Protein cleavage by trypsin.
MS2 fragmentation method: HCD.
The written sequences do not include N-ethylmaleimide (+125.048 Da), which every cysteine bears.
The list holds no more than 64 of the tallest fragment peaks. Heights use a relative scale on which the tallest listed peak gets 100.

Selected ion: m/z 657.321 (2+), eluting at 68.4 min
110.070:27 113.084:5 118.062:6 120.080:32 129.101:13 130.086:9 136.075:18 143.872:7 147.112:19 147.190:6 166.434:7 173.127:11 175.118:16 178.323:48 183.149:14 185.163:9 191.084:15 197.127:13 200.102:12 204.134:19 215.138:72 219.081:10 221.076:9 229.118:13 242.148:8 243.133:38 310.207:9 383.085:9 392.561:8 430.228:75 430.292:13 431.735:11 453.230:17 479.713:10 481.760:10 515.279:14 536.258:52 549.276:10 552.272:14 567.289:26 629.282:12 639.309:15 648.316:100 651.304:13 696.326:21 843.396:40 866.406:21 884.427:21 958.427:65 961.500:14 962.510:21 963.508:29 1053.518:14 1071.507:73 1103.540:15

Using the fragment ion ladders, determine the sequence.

Precursor neutral mass is 1312.627 Da (m/z 657.321, charge state 2+).

y-ion ladder, read starting at the C-terminus, from H2O plus a proton (19.018):
y1 147.112: +128.094 = K
y2 204.134: +57.022 = G
y4 430.228: +226.094 = a gap that could be E + P
y5 567.289: +137.061 = H
y6 696.326: +129.037 = E
y7 843.396: +147.070 = F
y8 958.427: +115.031 = D
y9 1071.507: +113.080 = L/I
From the final y ion to the whole peptide (MH+): 242.13 = a gap that could be E + L/I, or K + N

b series from the N-terminal end, starting value H+ (1.007):
b2 243.133: +242.126 = a gap that could be E + L/I, or K + N
b 884.427: +641.294 = an unread stretch

From these steps alone: <gap 242.126>LDFEH<gap 226.094>GK. L stands for leucine or isoleucine, which have the same mass.

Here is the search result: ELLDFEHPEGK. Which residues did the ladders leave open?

- EL: calculated 242.127, observed 242.126
- PE: calculated 226.095, observed 226.094
The peptide's calculated mass is 1312.630 Da.

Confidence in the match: very high, 99%
What each peak is: 147.112: y1 | 204.134: y2 | 430.228: y4 | 567.289: y5 | 696.326: y6 | 843.396: y7 | 958.427: y8 | 479.713: y8(2+) | 1071.507: y9 | 536.258: y9(2+) | 243.133: b2 | 884.427: b7 | 129.101: y1-H2O | 130.086: y1-NH3 | 549.276: y5-H2O | 453.230: b4-H2O | 866.406: b7-H2O | 215.138: a2 | 648.316: precursor-H2O(2+) | 229.118: LD internal | 110.070: immonium H | 120.080: immonium F